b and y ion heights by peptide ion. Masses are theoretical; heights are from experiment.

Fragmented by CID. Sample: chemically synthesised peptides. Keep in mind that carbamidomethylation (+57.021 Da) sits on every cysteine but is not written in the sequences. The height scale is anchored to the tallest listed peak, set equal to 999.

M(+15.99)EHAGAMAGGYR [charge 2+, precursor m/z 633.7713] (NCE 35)
Masse 277.085, Int. 27 (b2);
Masse 307.124, Int. 1 (b6^2);
Masse 338.182, Int. 8 (y2);
Masse 363.174, Int. 3 (y7^2);
Masse 395.204, Int. 20 (y3);
Masse 414.144, Int. 158 (b3);
Masse 427.203, Int. 2 (y9^2);
Masse 452.225, Int. 101 (y4);
Masse 465.184, Int. 2 (b10^2);
Masse 485.181, Int. 157 (b4);
Masse 495.732, Int. 999 (y10^2);
Masse 523.262, Int. 128 (y5);
Masse 542.203, Int. 55 (b5);
Masse 546.716, Int. 26 (b11^2);
Masse 560.254, Int. 33 (y11^2);
Masse 613.240, Int. 94 (b6);
Masse 654.303, Int. 138 (y6);
Masse 725.340, Int. 94 (y7);
Masse 744.280, Int. 69 (b7);
Masse 782.361, Int. 784 (y8);
Masse 815.317, Int. 61 (b8);
Masse 853.398, Int. 539 (y9);
Masse 872.339, Int. 18 (b9);
Masse 929.360, Int. 17 (b10);
Masse 990.457, Int. 145 (y10);
Masse 1092.424, Int. 29 (b11);
Masse 1119.500, Int. 7 (y11)

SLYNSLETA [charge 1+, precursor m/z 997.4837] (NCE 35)
Masse 320.145, Int. 29 (y3);
Masse 364.187, Int. 23 (b3);
Masse 433.229, Int. 49 (y4);
Masse 478.230, Int. 74 (b4);
Masse 520.261, Int. 45 (y5);
Masse 565.262, Int. 121 (b5);
Masse 634.304, Int. 105 (y6);
Masse 678.346, Int. 413 (b6);
Masse 797.368, Int. 247 (y7);
Masse 807.388, Int. 785 (b7);
Masse 908.436, Int. 999 (b8);
Masse 910.452, Int. 5 (y8)

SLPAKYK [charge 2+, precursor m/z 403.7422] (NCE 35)
Masse 147.113, Int. 80 (y1);
Masse 201.123, Int. 355 (b2);
Masse 249.158, Int. 12 (b5^2);
Masse 255.158, Int. 1 (y4^2);
Masse 298.176, Int. 5 (b3);
Masse 303.684, Int. 85 (y5^2);
Masse 310.176, Int. 6 (y2);
Masse 330.689, Int. 15 (b6^2);
Masse 360.226, Int. 21 (y6^2);
Masse 369.213, Int. 15 (b4);
Masse 438.271, Int. 4 (y3);
Masse 497.308, Int. 4 (b5);
Masse 509.308, Int. 7 (y4);
Masse 606.361, Int. 999 (y5);
Masse 660.372, Int. 74 (b6);
Masse 719.445, Int. 1 (y6)

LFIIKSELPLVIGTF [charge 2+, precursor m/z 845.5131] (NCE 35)
Masse 261.160, Int. 6 (b2);
Masse 267.134, Int. 5 (y2);
Masse 324.155, Int. 12 (y3);
Masse 374.244, Int. 31 (b3);
Masse 437.239, Int. 72 (y4);
Masse 487.328, Int. 19 (b4);
Masse 521.321, Int. 4 (b9^2);
Masse 536.308, Int. 22 (y5);
Masse 577.863, Int. 44 (b10^2);
Masse 602.353, Int. 9 (y11^2);
Masse 615.423, Int. 29 (b5);
Masse 627.397, Int. 84 (b11^2);
Masse 649.392, Int. 42 (y6);
Masse 658.895, Int. 16 (y12^2);
Masse 683.939, Int. 147 (b12^2);
Masse 702.455, Int. 17 (b6);
Masse 715.437, Int. 34 (y13^2);
Masse 746.445, Int. 355 (y7);
Masse 762.974, Int. 999 (b14^2);
Masse 788.971, Int. 88 (y14^2);
Masse 831.497, Int. 70 (b7);
Masse 859.529, Int. 45 (y8);
Masse 944.582, Int. 415 (b8);
Masse 988.571, Int. 7 (y9);
Masse 1041.634, Int. 12 (b9);
Masse 1075.603, Int. 38 (y10);
Masse 1154.718, Int. 25 (b10);
Masse 1203.698, Int. 48 (y11);
Masse 1253.787, Int. 224 (b11);
Masse 1316.782, Int. 17 (y12);
Masse 1366.871, Int. 91 (b12);
Masse 1423.892, Int. 12 (b13);
Masse 1429.866, Int. 4 (y13);
Masse 1524.940, Int. 16 (b14)

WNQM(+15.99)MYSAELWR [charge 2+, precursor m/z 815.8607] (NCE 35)
Masse 301.130, Int. 85 (b2);
Masse 361.198, Int. 392 (y2);
Masse 381.201, Int. 22 (y6^2);
Masse 429.188, Int. 117 (b3);
Masse 474.282, Int. 479 (y3);
Masse 528.253, Int. 46 (y8^2);
Masse 576.224, Int. 151 (b4);
Masse 603.325, Int. 522 (y4);
Masse 665.800, Int. 426 (y10^2);
Masse 674.362, Int. 429 (y5);
Masse 707.264, Int. 254 (b5);
Masse 722.821, Int. 145 (y11^2);
Masse 761.394, Int. 999 (y6);
Masse 870.327, Int. 237 (b6);
Masse 924.457, Int. 832 (y7);
Masse 957.359, Int. 76 (b7);
Masse 1028.396, Int. 124 (b8);
Masse 1055.498, Int. 534 (y8);
Masse 1157.439, Int. 181 (b9);
Masse 1202.533, Int. 496 (y9);
Masse 1270.523, Int. 213 (b10);
Masse 1330.592, Int. 320 (y10);
Masse 1444.635, Int. 21 (y11);
Masse 1456.602, Int. 202 (b11)

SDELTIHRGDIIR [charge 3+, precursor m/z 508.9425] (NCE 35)
Masse 175.119, Int. 83 (y1);
Masse 201.147, Int. 8 (y3^2);
Masse 203.066, Int. 193 (b2);
Masse 287.171, Int. 5 (y5^2);
Masse 288.203, Int. 4 (y2);
Masse 332.109, Int. 189 (b3);
Masse 365.222, Int. 142 (y6^2);
Masse 398.695, Int. 69 (b7^2);
Masse 401.287, Int. 82 (y3);
Masse 433.751, Int. 332 (y7^2);
Masse 445.193, Int. 64 (b4);
Masse 476.746, Int. 218 (b8^2);
Masse 490.293, Int. 394 (y8^2);
Masse 516.314, Int. 4 (y4);
Masse 540.817, Int. 999 (y9^2);
Masse 546.241, Int. 41 (b5);
Masse 562.770, Int. 70 (b10^2);
Masse 573.336, Int. 76 (y5);
Masse 597.359, Int. 726 (y10^2);
Masse 619.312, Int. 10 (b11^2);
Masse 659.325, Int. 13 (b6);
Masse 661.881, Int. 966 (y11^2);
Masse 675.854, Int. 20 (b12^2);
Masse 719.394, Int. 196 (y12^2);
Masse 796.384, Int. 35 (b7);
Masse 866.495, Int. 3 (y7);
Masse 1124.533, Int. 4 (b10)

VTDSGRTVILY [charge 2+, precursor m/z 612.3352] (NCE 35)
Masse 182.081, Int. 48 (y1);
Masse 201.123, Int. 23 (b2);
Masse 295.165, Int. 307 (y2);
Masse 316.150, Int. 13 (b3);
Masse 359.180, Int. 3 (b7^2);
Masse 382.737, Int. 1 (y6^2);
Masse 403.182, Int. 11 (b4);
Masse 408.249, Int. 88 (y3);
Masse 408.714, Int. 88 (b8^2);
Masse 411.248, Int. 1 (y7^2);
Masse 460.204, Int. 3 (b5);
Masse 465.256, Int. 275 (b9^2);
Masse 507.318, Int. 11 (y4);
Masse 521.798, Int. 999 (b10^2);
Masse 562.801, Int. 13 (y10^2);
Masse 616.305, Int. 4 (b6);
Masse 717.353, Int. 24 (b7);
Masse 764.466, Int. 6 (y6);
Masse 816.421, Int. 205 (b8);
Masse 821.488, Int. 21 (y7);
Masse 908.520, Int. 20 (y8);
Masse 929.505, Int. 786 (b9);
Masse 1023.547, Int. 87 (y9);
Masse 1042.589, Int. 285 (b10);
Masse 1124.595, Int. 7 (y10)

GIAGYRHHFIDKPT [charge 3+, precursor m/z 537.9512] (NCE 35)
Masse 171.113, Int. 30 (b2);
Masse 173.110, Int. 18 (y3^2);
Masse 217.118, Int. 82 (y2);
Masse 242.150, Int. 21 (b3);
Masse 287.166, Int. 1 (y5^2);
Masse 299.171, Int. 8 (b4);
Masse 345.213, Int. 47 (y3);
Masse 360.700, Int. 8 (y6^2);
Masse 378.201, Int. 32 (b7^2);
Masse 429.229, Int. 271 (y7^2);
Masse 446.730, Int. 213 (b8^2);
Masse 460.240, Int. 91 (y4);
Masse 462.235, Int. 8 (b5);
Masse 520.265, Int. 203 (b9^2);
Masse 573.324, Int. 95 (y5);
Masse 575.809, Int. 31 (y9^2);
Masse 576.807, Int. 60 (b10^2);
Masse 618.336, Int. 21 (b6);
Masse 634.320, Int. 202 (b11^2);
Masse 657.341, Int. 61 (y10^2);
Masse 685.852, Int. 197 (y11^2);
Masse 698.368, Int. 299 (b12^2);
Masse 720.393, Int. 153 (y6);
Masse 721.370, Int. 999 (y12^2);
Masse 755.395, Int. 195 (b7);
Masse 777.912, Int. 7 (y13^2);
Masse 857.452, Int. 23 (y7);
Masse 892.454, Int. 34 (b8);
Masse 994.510, Int. 2 (y8);
Masse 1039.522, Int. 7 (b9);
Masse 1150.612, Int. 1 (y9);
Masse 1152.606, Int. 2 (b10);
Masse 1267.633, Int. 1 (b11)

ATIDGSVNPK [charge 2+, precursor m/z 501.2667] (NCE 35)
Masse 147.113, Int. 7 (y1);
Masse 173.092, Int. 181 (b2);
Masse 244.166, Int. 194 (y2);
Masse 272.658, Int. 1 (y5^2);
Masse 286.176, Int. 31 (b3);
Masse 301.169, Int. 1 (y6^2);
Masse 358.208, Int. 234 (y3);
Masse 401.203, Int. 300 (b4);
Masse 415.224, Int. 895 (y8^2);
Masse 457.277, Int. 193 (y4);
Masse 458.225, Int. 59 (b5);
Masse 465.748, Int. 118 (y9^2);
Masse 544.309, Int. 128 (y5);
Masse 545.257, Int. 70 (b6);
Masse 601.330, Int. 637 (y6);
Masse 644.325, Int. 60 (b7);
Masse 716.357, Int. 999 (y7);
Masse 758.368, Int. 140 (b8);
Masse 829.441, Int. 629 (y8);
Masse 855.421, Int. 11 (b9);
Masse 930.489, Int. 5 (y9)

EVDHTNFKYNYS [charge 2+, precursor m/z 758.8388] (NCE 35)
Masse 229.118, Int. 8 (b2);
Masse 269.113, Int. 109 (y2);
Masse 344.145, Int. 76 (b3);
Masse 383.156, Int. 52 (y3);
Masse 411.195, Int. 6 (y6^2);
Masse 422.185, Int. 3 (b7^2);
Masse 468.217, Int. 32 (y7^2);
Masse 481.204, Int. 154 (b4);
Masse 486.233, Int. 16 (b8^2);
Masse 546.219, Int. 185 (y4);
Masse 567.764, Int. 117 (b9^2);
Masse 582.252, Int. 183 (b5);
Masse 587.270, Int. 504 (y9^2);
Masse 624.786, Int. 293 (b10^2);
Masse 644.783, Int. 424 (y10^2);
Masse 674.314, Int. 501 (y5);
Masse 694.318, Int. 101 (y11^2);
Masse 696.295, Int. 208 (b6);
Masse 706.318, Int. 999 (b11^2);
Masse 821.383, Int. 206 (y6);
Masse 843.363, Int. 825 (b7);
Masse 935.426, Int. 338 (y7);
Masse 971.458, Int. 384 (b8);
Masse 1036.473, Int. 401 (y8);
Masse 1134.521, Int. 122 (b9);
Masse 1173.532, Int. 75 (y9);
Masse 1248.564, Int. 116 (b10);
Masse 1288.559, Int. 67 (y10);
Masse 1387.628, Int. 1 (y11);
Masse 1411.628, Int. 3 (b11)

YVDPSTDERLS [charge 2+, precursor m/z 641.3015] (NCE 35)
Masse 219.134, Int. 6 (y2);
Masse 263.139, Int. 223 (b2);
Masse 310.156, Int. 1 (y5^2);
Masse 375.235, Int. 29 (y3);
Masse 378.166, Int. 393 (b3);
Masse 404.196, Int. 9 (y7^2);
Masse 452.722, Int. 230 (y8^2);
Masse 475.219, Int. 10 (b4);
Masse 504.278, Int. 119 (y4);
Masse 510.236, Int. 540 (y9^2);
Masse 532.238, Int. 26 (b9^2);
Masse 559.770, Int. 13 (y10^2);
Masse 562.251, Int. 18 (b5);
Masse 588.780, Int. 222 (b10^2);
Masse 619.305, Int. 94 (y5);
Masse 663.298, Int. 21 (b6);
Masse 720.352, Int. 67 (y6);
Masse 778.325, Int. 64 (b7);
Masse 807.384, Int. 69 (y7);
Masse 904.437, Int. 999 (y8);
Masse 907.368, Int. 20 (b8);
Masse 1019.464, Int. 766 (y9);
Masse 1063.469, Int. 16 (b9);
Masse 1118.532, Int. 12 (y10);
Masse 1176.553, Int. 3 (b10)